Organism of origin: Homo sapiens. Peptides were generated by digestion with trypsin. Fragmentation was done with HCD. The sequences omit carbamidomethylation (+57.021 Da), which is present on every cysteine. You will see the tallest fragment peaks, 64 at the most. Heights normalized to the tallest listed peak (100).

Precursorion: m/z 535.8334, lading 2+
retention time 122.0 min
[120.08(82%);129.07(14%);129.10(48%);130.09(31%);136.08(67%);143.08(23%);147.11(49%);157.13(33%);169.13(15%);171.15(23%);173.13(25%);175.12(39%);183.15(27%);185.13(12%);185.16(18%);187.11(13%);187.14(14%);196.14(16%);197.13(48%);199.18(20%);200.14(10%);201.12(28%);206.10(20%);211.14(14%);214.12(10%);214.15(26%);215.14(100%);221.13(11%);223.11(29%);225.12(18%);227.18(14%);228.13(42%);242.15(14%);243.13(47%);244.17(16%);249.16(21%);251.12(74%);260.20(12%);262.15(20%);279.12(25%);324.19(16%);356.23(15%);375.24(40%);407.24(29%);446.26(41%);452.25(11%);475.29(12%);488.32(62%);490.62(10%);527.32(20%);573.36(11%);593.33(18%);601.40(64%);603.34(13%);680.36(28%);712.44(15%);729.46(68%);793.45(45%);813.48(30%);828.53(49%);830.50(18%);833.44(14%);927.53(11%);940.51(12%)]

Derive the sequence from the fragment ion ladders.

Precursor: m/z 535.8334; charge: 2+; neutral mass: 1069.652 Da.

Series: y; read from: C-terminus; start: water plus a proton (19.018):
y1 175.12: +156.10 = R
y2 262.15: +87.03 = S
y3 375.24: +113.09 = L/I
y4 488.32: +113.08 = L/I
y5 601.40: +113.08 = L/I
y6 729.46: +128.06 = Q
y7 828.53: +99.07 = V
MH+ - last y ion: 242.13 = a gap that may be E + L/I, or K + N (this step gives no order)

Reading, N- to C-terminus: (242.13 Da)VQLLLSR (unresolved stretches are given as masses). L is written for L/I.

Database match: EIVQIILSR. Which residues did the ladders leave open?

242.13 Da is EI, whose residues add up to 242.127.
Calculated mass 1069.650 Da; observed 1069.652 Da.

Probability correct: 99%
Peak assignments: 175.12 y1 | 215.14 a2 | 225.12 b2-H2O | 243.13 b2 | 262.15 y2 | 324.19 b3-H2O | 356.23 y6-H2O^2 | 375.24 y3 | 452.25 b4-H2O | 488.32 y4 | 527.32 parent-NH3^2 | 601.40 y5 | 712.44 y6-NH3 | 729.46 y6 | 828.53 y7
Apparently also in the isolation window: MFLSFPTTK, charge 2, m/z 536.28; its peaks: 147.11 y1 | 279.12 b2 | 446.26 y4 | 593.33 y5 | 680.36 y6 | 793.45 y7 | 940.51 y8